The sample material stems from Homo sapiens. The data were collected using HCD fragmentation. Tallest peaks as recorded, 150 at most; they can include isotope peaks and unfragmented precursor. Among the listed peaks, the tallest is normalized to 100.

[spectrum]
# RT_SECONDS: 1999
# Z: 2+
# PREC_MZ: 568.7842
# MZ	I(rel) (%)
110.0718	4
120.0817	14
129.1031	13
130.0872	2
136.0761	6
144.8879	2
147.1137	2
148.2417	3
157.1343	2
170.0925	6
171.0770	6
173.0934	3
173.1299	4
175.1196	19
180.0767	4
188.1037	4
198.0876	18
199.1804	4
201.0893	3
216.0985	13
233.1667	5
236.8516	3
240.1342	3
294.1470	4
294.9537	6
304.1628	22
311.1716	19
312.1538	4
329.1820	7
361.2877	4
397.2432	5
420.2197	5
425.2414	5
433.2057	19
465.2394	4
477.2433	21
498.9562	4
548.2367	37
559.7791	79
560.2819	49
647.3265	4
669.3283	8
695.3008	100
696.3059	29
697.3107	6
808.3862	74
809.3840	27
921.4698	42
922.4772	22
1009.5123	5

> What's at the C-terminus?
The residue is arginine (R).

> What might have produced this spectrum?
{"QSIIFDEER": 0.99}

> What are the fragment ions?
120.0817 (immonium F), 175.1196 (y1), 188.1037 (a2), 198.0876 (b2-18), 216.0985 (b2), 304.1628 (y2), 311.1716 (b3-18), 312.1538 (b3-17), 329.1820 (b3), 425.2414 (b4-17), 433.2057 (y3), 548.2367 (y4), 559.7791 (precursor-18(2+)), 560.2819 (precursor-18(2+) isotope), 695.3008 (y5), 696.3059 (y5 isotope), 697.3107 (y5 2nd isotope), 808.3862 (y6), 809.3840 (y6 isotope), 921.4698 (y7), 922.4772 (y7 isotope)